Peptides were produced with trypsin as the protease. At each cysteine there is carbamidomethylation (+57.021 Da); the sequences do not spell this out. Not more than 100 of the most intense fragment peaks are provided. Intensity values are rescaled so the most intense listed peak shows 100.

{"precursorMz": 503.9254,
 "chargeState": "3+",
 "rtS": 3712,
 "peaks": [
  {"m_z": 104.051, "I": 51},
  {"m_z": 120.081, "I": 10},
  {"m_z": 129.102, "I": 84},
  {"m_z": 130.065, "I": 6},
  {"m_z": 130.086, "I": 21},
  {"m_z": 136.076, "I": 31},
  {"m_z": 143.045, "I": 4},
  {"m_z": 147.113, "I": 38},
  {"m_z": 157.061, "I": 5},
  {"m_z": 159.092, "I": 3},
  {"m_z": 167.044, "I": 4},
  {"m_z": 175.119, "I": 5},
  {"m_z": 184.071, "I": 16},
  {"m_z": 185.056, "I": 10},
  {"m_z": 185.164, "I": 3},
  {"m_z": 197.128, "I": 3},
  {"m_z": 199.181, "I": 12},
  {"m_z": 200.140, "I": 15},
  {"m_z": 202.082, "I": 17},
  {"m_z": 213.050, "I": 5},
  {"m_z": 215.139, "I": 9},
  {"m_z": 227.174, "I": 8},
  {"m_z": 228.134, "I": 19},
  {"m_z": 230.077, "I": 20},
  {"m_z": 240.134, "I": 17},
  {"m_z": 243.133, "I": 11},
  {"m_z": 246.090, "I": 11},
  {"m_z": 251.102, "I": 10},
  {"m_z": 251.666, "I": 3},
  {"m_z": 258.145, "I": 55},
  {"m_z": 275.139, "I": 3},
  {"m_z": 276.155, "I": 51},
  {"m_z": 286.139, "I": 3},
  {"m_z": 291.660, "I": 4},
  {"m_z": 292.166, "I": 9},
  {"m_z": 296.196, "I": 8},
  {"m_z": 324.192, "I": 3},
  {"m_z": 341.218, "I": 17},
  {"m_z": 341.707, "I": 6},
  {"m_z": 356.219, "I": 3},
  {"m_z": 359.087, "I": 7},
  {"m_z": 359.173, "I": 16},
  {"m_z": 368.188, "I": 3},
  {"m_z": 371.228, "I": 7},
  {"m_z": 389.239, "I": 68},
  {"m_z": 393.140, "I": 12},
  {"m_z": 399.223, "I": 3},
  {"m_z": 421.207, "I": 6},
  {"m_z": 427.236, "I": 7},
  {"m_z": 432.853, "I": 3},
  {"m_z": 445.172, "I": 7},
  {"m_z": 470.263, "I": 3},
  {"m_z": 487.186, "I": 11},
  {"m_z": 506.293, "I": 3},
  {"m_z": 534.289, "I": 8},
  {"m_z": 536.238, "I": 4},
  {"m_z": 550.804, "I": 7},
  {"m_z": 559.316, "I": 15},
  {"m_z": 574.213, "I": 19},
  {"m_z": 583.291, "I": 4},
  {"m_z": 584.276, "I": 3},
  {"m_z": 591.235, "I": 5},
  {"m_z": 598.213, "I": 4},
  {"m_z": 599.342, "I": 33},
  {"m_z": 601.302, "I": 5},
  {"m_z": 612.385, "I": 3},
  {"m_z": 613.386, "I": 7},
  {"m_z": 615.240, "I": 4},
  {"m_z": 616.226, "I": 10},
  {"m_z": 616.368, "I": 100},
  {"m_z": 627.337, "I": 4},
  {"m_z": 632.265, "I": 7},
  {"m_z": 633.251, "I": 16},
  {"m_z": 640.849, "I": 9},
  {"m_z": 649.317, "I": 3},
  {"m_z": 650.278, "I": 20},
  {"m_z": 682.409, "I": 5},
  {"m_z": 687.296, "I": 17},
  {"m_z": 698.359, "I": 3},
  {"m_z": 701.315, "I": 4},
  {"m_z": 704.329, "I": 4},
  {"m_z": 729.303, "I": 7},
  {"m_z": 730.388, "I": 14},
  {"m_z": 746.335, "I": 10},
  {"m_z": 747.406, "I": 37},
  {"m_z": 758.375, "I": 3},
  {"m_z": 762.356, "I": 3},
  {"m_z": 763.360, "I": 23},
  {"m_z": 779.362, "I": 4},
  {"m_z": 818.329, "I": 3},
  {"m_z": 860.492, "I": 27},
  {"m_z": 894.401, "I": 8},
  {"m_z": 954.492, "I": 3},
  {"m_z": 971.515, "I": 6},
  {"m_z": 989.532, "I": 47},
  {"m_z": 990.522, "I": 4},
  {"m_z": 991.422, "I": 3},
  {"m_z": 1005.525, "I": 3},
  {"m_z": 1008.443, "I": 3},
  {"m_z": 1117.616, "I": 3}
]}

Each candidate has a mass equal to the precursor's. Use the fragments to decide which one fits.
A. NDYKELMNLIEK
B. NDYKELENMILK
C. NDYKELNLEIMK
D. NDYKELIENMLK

Answer A: NDYKELMNLIEK. Matched b and y ions: 17 for A, 12 for B, 12 for C and 12 for D.

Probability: 0.99
Fragment ions: 616.368 y5, 129.102 y1-H2O, 389.239 y3, 258.145 y2-H2O, 276.155 y2, 104.051 imm(M), 989.532 y8, 147.113 y1, 747.406 y6, 599.342 y5-NH3, 136.076 imm(Y), 860.492 y7, 763.360 b6, 130.086 y1-NH3, 650.278 b5, 230.077 b2, 228.134 int(NL), 341.218 int(NLI), 202.082 a2, 633.251 b5-NH3, 359.173 int(LMN), 200.140 int(NL-CO), 559.316 y9^2, 199.181 int(LI-CO), 393.140 b3, 246.090 int(MN), 243.133 int(EL), 746.335 b6-NH3, 292.166 int(YK), 640.849 y10^2, 215.139 int(EL-CO), 894.401 b7, 227.174 int(LI), 534.289 int(YKEL), 632.265 b5-H2O, 371.228 y3-H2O, 550.804 y9-NH3^2, 971.515 y8-H2O, 421.207 int(YKE), 213.050 b2-NH3, 536.238 int(DYKE), 251.666 y4^2, 356.219 int(LIE), 698.359 y11^2, 470.263 int(NLIE), 991.422 b8-NH3, 1008.443 b8